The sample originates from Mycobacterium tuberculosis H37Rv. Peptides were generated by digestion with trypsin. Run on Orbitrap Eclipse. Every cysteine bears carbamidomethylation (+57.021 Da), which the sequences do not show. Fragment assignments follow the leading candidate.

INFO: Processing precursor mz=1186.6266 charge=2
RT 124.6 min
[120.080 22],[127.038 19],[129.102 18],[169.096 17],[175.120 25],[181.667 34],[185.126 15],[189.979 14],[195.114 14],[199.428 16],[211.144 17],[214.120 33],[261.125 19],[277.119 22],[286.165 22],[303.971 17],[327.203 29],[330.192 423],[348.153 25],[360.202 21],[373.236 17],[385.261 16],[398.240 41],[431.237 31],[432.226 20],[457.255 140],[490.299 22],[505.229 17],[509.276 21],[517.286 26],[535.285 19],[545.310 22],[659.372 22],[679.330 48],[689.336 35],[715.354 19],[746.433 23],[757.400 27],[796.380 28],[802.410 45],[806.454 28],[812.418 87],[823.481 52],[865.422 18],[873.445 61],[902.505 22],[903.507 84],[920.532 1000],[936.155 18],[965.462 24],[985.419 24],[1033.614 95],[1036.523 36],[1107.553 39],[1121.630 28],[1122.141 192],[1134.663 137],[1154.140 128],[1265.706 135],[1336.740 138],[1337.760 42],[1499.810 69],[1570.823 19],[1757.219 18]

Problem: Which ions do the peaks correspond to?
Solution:
175.120  y1
360.202  y3
431.237  y4
823.481  y8
920.532  y9
1033.614  y10
1134.663  y11
1265.706  y12
1336.740  y13
1499.810  y14
214.120  b3
327.203  b4
398.240  b5
545.310  b6
802.410  b8
873.445  b9
1036.523  b10
1107.553  b11
806.454  y8-NH3
903.507  y9-NH3
195.114  int(PP)
211.144  int(LP)
277.119  int(FE)
348.153  int(AFE)
120.080  imm F

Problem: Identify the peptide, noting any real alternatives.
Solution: {"AAALAFEQAYAMTLPPPVVAANR": "confident, 99%"}

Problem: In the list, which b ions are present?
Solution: b3, b4, b5, b6, b8, b9, b10 and b11.

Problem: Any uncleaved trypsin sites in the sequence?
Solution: Count: 0.